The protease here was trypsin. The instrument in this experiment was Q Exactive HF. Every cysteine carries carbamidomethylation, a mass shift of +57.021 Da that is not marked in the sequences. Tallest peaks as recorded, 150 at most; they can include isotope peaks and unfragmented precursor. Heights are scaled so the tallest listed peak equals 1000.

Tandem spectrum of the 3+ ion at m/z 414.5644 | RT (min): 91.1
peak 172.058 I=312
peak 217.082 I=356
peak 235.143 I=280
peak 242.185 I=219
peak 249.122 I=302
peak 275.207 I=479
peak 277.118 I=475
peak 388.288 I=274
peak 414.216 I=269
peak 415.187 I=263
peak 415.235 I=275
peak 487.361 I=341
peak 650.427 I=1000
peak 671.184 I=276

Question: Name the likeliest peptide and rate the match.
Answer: FESEVYVLKK (0.99)

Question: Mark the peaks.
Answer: 217.082 (internal ES); 242.185 (internal LK); 249.122 (a2); 275.207 (y2); 277.118 (b2); 388.288 (y3); 487.361 (y4); 650.427 (y5)

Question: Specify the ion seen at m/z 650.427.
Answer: m/z 650.427 corresponds to y5, i.e. the last 5 residues (YVLKK), charge 1+.

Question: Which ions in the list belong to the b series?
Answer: b2.